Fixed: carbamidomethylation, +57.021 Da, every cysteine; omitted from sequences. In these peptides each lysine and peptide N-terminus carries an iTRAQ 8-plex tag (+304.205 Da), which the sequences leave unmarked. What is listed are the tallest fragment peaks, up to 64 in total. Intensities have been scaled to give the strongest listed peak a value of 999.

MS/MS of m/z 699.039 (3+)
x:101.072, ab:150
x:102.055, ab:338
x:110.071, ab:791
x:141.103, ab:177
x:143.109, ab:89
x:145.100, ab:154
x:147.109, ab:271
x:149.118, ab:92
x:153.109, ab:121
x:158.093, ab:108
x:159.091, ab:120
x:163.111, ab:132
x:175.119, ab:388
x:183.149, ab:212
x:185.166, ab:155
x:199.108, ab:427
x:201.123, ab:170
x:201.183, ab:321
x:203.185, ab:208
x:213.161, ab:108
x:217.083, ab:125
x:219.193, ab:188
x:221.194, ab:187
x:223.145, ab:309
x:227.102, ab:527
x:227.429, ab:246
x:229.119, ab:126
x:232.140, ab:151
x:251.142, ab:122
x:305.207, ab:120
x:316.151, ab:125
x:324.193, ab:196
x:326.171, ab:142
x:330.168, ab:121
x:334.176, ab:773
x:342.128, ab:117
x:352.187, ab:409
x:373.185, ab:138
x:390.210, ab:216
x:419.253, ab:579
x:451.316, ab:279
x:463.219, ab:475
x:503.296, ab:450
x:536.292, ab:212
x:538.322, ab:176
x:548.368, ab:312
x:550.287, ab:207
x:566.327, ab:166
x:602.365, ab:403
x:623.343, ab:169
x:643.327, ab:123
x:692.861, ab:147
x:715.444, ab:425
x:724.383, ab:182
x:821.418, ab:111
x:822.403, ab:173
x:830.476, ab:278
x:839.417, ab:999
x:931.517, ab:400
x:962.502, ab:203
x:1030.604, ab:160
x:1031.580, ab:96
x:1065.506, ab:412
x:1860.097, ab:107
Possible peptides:
* NFGTDPEVTDLVLNTR (confidence 99%)
Modifications: only the fixed ones; Elemental formula: C84[13C]7H147N24[15N]O31; Theoretical neutral mass: 2094.0900 Da; Intensity explained: 42%; Cleavages seen: 13 of 15; Stretches of unproven order: P6-E7, N14-T15
Identified fragments:
175.119 y1
390.210 y3
503.296 y4
602.365 y5
715.444 y6
830.476 y7
931.517 y8
1030.604 y9
419.253 b1
566.327 b2
623.343 b3
724.383 b4
839.417 b5
1065.506 b7
158.093 y1-17
373.185 y3-17
821.418 b5-18
822.403 b5-17
538.322 a2
316.151 internal VTD
326.171 internal PEV
330.168 internal EVT
342.128 internal DPE
102.055 imm(E)

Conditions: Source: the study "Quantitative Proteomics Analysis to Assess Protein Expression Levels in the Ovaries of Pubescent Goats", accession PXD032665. This one is from Capra hircus. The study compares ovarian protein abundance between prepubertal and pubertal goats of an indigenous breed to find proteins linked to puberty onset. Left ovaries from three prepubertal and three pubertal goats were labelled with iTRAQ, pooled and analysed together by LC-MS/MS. Sample conditions: strain: Anhui white goat; material: ovary; itraq mix: prepubertal and pubertal ovaries. Protein cleavage by trypsin. Acquisition was done on Q Exactive HF.